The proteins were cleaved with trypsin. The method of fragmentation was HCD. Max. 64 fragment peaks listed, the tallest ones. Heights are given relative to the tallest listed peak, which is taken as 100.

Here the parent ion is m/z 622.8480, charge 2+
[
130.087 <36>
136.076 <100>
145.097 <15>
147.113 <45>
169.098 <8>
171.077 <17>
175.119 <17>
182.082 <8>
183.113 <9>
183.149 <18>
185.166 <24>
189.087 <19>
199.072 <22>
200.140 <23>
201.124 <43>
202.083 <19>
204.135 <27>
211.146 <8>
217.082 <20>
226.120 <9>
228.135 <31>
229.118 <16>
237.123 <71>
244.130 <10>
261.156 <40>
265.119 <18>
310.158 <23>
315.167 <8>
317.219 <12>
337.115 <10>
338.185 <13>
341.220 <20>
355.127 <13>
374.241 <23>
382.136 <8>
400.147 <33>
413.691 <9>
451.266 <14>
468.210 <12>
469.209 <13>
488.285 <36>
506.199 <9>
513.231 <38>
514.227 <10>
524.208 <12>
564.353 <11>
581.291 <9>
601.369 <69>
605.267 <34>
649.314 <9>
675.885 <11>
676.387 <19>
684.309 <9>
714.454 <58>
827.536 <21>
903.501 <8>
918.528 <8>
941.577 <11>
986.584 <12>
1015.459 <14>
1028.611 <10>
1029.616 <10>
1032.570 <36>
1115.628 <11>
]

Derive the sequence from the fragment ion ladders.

The precursor m/z of 622.8480 at charge 2+ translates to a neutral mass of 1243.681 Da.

y ladder, starting at 19.018 for water plus a proton, read from the C-terminus:
y1 147.113: +128.095 = K
y2 261.156: +114.043 = N
y3 374.241: +113.085 = L/I
y4 488.285: +114.044 = N
y5 601.369: +113.084 = L/I
y6 714.454: +113.085 = L/I
y7 827.536: +113.082 = L/I
y8 941.577: +114.041 = N
y9 1028.611: +87.034 = S
How far from the last y ion to MH+? 216.08 = a gap that may be D + T, or E + S (this step gives no order)

That gives [216.08]SNLLLNLNK; these steps do not settle the rest. Read L as L or I.

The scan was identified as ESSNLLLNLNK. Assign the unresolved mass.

The gap of 216.08 is ES, calculated 216.075.
Total: 1243.677 Da calculated, 1243.681 Da from the precursor.

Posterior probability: 99%
Identified fragments: 130.087: y1-NH3 | 147.113: y1 | 189.087: a2 | 199.072: b2-H2O | 217.082: b2 | 244.130: y2-NH3 | 261.156: y2 | 315.167: internal SNL | 341.220: internal NLL | 374.241: y3 | 400.147: b4-H2O | 488.285: y4 | 513.231: b5-H2O | 601.369: y5 | 714.454: y6 | 827.536: y7 | 941.577: y8 | 1028.611: y9 | 1029.616: y9 isotope